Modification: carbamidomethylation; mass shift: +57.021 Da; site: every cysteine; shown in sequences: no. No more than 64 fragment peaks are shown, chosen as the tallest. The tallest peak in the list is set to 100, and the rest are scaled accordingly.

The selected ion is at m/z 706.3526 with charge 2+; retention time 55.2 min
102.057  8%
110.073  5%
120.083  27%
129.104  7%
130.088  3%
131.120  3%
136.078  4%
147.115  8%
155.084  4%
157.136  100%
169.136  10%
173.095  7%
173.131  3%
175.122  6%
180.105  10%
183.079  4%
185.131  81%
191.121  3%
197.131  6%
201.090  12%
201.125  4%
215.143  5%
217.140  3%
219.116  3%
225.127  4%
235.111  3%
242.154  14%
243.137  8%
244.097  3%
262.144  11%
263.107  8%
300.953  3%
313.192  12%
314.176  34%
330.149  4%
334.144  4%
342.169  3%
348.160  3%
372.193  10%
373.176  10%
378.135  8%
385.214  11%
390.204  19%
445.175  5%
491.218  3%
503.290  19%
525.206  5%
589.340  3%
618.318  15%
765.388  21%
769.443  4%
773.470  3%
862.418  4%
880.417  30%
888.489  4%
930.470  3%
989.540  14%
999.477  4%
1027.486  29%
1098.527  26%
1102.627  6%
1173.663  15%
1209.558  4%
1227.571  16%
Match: ALEAFDFDIQDK (0.99)
PTMs: none
Theoretical neutral mass: 1410.6667 Da
Intensity explained: 81%
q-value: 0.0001
Observed mass: 1410.691 Da
Stretches of unproven order: A1-L2
Fragment annotation: 157.136 -> a2, 185.131 -> b2, 314.176 -> b3, 880.417 -> y7, 1027.486 -> y8, 120.083 -> F immonium, 1098.527 -> y9, 765.388 -> y6, 503.290 -> y4, 390.204 -> y3, 1227.571 -> y10, 618.318 -> y5, 242.154 -> internal IQ, 201.090 -> internal EA, 262.144 -> y2, 385.214 -> b4, 373.176 -> y3-NH3, 372.193 -> y3-H2O, 102.057 -> E immonium, 263.107 -> internal FD, 147.115 -> y1, 378.135 -> internal DFD, 243.137 -> internal LE, 129.104 -> y1-H2O, 173.095 -> internal EA-CO, 525.206 -> internal FDFD, 215.143 -> internal LE-CO, 330.149 -> internal EAF-H2O, 1209.558 -> y10-H2O, 225.127 -> internal LE-H2O, 183.079 -> internal EA-H2O, 334.144 -> internal AFD, 244.097 -> internal QD, 191.121 -> internal AF-CO, 219.116 -> internal AF, 130.088 -> y1-NH3, 235.111 -> internal FD-CO, 491.218 -> internal DFDI, 348.160 -> internal EAF

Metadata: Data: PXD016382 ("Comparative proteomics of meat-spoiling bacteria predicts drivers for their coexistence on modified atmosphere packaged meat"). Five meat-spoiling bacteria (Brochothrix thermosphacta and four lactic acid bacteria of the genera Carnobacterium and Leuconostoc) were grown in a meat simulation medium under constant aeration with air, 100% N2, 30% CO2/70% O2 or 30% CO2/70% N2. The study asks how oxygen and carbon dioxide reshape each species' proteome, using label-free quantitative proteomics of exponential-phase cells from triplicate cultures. Recorded for this sample: material: bacterial cells; medium: meat simulation medium; time: exponential growth phase. Proteins were subjected to digestion with trypsin. Note that the data were acquired on Q Exactive HF-X with HCD fragmentation.